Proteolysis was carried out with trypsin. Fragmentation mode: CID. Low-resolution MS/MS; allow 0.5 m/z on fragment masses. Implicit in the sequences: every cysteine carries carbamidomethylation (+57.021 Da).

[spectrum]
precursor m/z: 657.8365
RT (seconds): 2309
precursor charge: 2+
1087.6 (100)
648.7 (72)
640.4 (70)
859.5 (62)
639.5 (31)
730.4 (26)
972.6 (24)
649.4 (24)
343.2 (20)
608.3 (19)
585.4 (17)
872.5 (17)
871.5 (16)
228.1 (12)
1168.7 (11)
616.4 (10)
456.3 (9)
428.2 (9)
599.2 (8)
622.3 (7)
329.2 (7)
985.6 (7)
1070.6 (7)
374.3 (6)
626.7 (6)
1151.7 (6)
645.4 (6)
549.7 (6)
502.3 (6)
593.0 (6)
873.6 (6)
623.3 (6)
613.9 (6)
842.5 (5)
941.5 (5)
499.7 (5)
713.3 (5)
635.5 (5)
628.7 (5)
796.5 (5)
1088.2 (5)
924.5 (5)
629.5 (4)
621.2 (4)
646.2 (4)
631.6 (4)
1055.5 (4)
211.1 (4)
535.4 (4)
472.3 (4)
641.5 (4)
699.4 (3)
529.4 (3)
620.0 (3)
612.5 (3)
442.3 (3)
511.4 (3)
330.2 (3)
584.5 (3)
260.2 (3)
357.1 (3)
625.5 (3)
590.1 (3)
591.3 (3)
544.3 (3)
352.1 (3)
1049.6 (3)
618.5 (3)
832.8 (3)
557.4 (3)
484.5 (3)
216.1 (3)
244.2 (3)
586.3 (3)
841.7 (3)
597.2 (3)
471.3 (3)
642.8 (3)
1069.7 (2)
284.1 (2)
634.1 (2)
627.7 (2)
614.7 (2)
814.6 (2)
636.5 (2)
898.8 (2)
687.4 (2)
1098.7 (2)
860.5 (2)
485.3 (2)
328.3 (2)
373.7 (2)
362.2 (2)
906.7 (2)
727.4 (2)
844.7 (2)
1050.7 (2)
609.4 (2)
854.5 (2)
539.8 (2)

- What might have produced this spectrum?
  VQDIENNQNLK, 99%

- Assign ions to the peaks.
  260.2  y(2)
374.3  y(3)
502.3  y(4)
616.4  y(5)
730.4  y(6)
859.5  y(7)
972.6  y(8)
1087.6  y(9)
608.3  y(10)(2+)
228.1  b(2)
343.2  b(3)
456.3  b(4)
585.4  b(5)
699.4  b(6)
941.5  b(8)
1055.5  b(9)
1168.7  b(10)
1069.7  y(9)-18
1070.6  y(9)-17
211.1  b(2)-17
796.5  b(7)-17
924.5  b(8)-17
428.2  a(4)
648.7  prec-18(2+)
586.3  b(5) 13C
860.5  y(7) 13C

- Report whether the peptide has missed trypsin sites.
  Zero.

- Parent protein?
  ABC transporter, substrate-binding protein (NWMN_0173, A0A0H3KDN6), residues 234 to 244.

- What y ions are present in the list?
  y2, y3, y4, y5, y6, y7, y8, y9 and y10.

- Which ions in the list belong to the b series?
  b2, b3, b4, b5, b6, b8, b9 and b10.